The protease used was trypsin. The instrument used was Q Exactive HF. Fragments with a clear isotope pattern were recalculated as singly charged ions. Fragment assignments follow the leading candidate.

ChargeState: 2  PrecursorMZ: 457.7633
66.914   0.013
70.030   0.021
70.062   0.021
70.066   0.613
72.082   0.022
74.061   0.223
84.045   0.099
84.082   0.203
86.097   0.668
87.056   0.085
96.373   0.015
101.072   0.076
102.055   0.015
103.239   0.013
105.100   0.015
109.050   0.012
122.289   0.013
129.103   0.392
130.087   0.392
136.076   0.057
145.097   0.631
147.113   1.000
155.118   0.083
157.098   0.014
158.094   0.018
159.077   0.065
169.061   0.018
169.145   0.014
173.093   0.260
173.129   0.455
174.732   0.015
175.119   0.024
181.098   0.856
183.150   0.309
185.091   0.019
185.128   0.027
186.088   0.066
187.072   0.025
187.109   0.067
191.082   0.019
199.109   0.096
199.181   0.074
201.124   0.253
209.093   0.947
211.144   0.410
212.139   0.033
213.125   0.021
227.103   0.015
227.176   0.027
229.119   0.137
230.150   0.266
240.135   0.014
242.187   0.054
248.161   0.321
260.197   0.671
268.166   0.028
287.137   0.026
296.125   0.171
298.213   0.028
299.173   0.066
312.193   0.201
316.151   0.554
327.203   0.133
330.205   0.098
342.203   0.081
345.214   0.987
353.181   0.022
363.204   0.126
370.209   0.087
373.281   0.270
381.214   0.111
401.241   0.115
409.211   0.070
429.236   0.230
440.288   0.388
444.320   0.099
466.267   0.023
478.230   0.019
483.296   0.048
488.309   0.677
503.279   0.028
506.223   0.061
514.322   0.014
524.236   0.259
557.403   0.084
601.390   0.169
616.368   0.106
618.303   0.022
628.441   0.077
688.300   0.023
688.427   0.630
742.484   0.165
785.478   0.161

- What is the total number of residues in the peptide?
  8 residues.

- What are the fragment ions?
  y1 147.113, y2 260.197, y3 373.281, y4 488.309, y5 601.390, y6 688.427, y7 785.478, b2 227.103, y1-18 129.103, y1-17 130.087, y2-18 242.187, b2-18 209.093, b3-18 296.125, b4-18 409.211, b5-18 524.236, a1 102.055, a2 199.109, int. PS-28 157.098, int. SL-28 173.129, int. PS 185.091, int. II-28 199.181, int. SL 201.124, int. II 227.176, int. LD 229.119, int. SLD 316.151, int. LDI 342.203, int. SLDI 429.236, immonium P 70.066, immonium E-18 84.045, immonium K-17 84.082, immonium L/I 86.097

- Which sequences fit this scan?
  EPSLDIIK
Probability correct: 99%
Other contenders: -

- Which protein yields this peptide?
  Biotin carboxylase (SMACR_09567, A0A8S8ZG96), residues 1060 to 1067.

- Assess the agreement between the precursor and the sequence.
  Taking 457.7633 as the calculated m/z, the error equals 0.0 ppm.

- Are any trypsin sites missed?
  No missed sites.

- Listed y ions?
  y1, y2, y3, y4, y5, y6 and y7.